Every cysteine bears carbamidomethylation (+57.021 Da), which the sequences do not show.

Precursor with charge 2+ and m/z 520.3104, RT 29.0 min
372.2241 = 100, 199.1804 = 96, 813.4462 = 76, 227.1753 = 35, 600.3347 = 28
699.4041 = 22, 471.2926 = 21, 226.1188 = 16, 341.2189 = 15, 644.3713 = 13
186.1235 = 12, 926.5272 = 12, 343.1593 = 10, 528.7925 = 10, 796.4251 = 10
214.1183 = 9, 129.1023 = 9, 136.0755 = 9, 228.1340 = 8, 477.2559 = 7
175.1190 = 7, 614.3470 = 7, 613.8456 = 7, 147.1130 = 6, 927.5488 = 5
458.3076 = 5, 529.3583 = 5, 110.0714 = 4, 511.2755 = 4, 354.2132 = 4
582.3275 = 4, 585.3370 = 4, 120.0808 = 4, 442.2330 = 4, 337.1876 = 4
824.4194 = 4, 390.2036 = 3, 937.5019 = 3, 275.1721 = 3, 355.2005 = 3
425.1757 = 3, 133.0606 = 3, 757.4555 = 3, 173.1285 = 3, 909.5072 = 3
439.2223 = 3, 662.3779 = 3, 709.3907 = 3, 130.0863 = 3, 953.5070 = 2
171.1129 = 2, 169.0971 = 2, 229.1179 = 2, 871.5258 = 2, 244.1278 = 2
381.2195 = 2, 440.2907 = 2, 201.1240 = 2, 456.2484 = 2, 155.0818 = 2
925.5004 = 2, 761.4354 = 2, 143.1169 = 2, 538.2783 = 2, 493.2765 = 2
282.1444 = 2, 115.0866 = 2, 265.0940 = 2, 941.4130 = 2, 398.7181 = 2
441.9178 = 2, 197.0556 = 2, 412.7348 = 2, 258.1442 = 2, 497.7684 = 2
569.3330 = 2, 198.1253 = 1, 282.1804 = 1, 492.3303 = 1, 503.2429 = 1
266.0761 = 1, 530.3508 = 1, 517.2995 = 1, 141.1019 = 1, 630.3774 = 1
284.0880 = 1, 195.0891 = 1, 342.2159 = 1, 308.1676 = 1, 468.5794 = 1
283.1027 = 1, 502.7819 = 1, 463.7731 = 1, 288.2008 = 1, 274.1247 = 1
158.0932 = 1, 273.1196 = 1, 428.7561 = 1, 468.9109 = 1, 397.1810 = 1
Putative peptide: LLNVEVPQK (0.99)
Modifications: none | Theoretical neutral mass: 1038.6073 Da | Precursor mass error: -1.1 ppm | Matched intensity: 73% | Cleavages seen: 8 of 8 | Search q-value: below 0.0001 | Species: Homo sapiens | Observed mass: 1038.606 Da
What each peak is:
mz,ion
147.11,y1
275.17,y2
372.22,y3
471.29,y4
600.33,y5
699.40,y6
813.45,y7
926.53,y8
463.77,y8(2+)
227.18,b2
341.22,b3
440.29,b4
569.33,b5
129.10,y1-H2O
130.09,y1-NH3
258.14,y2-NH3
354.21,y3-H2O
355.20,y3-NH3
582.33,y5-H2O
796.43,y7-NH3
398.72,y7-NH3(2+)
909.51,y8-NH3
199.18,a2
186.12,NV-CO internal
198.13,PQ-CO internal
201.12,VE-CO internal
214.12,NV internal
226.12,PQ internal
228.13,LN internal
229.12,VE internal
343.16,NVE internal
442.23,NVEV internal
456.25,LNVE internal

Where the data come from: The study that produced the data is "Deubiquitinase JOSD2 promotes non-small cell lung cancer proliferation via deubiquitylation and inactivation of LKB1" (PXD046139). The sample was sourced from Homo sapiens. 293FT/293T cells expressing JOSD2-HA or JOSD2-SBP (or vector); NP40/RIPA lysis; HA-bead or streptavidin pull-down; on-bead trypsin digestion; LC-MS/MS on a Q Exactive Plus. Sample conditions: material: cell lysate affinity pull-down. The proteins were cleaved with trypsin. Instrument: Q Exactive Plus, HCD.